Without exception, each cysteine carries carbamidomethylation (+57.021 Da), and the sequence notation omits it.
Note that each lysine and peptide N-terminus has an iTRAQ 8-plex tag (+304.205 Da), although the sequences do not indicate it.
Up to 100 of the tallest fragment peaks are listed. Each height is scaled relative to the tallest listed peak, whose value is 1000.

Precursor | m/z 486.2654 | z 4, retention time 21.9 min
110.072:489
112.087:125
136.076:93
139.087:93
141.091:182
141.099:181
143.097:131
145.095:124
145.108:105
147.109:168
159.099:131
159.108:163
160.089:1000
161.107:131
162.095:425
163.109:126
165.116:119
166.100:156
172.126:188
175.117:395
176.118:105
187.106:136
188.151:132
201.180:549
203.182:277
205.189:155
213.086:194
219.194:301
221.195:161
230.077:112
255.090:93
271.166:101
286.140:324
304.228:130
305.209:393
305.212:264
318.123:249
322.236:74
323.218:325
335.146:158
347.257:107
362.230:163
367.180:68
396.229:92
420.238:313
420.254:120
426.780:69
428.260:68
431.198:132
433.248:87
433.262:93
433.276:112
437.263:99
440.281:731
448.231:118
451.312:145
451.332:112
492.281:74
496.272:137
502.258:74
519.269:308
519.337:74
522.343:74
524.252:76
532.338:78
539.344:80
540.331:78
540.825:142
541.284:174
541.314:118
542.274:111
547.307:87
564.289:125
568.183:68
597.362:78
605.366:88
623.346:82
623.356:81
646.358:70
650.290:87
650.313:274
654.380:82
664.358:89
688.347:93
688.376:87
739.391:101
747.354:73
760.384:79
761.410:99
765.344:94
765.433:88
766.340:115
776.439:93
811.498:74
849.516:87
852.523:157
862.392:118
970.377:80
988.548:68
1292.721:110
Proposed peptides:
  DKLDPDMALCR	very high, 99%
Theoretical neutral mass: 1941.0273 Da; Share of listed intensity explained: 18%; Cleavages seen: 9 of 10; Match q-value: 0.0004; Taxon: Mus musculus; Measured neutral mass: 1941.032 Da; Residues the ladder does not order: L3-D4
Fragment ions: {"175.117": "y1", "335.146": "y2", "448.231": "y3", "519.269": "y4", "650.313": "y5", "765.344": "y6", "862.392": "y7", "420.238": "b1", "426.780": "b2++", "540.825": "b4++", "1292.721": "b6", "318.123": "y2-NH3", "739.391": "b8-NH3++", "112.087": "immonium R-NH3", "305.212": "whole tag"}

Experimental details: Material from Mus musculus was analysed. Recorded for this sample: material: cultured fibroblast cells; time: 24 h treatment; medium: DMEM with 10% fetal bovine serum; mixed in run: normal NIH-3T3 and Ras-transformed NIH-3T3 cells treated with vehicle (DMSO), geldanamycin, PU-H71 or pochoxime A. Protease for the digest: trypsin. The spectra were recorded on TripleTOF 5600.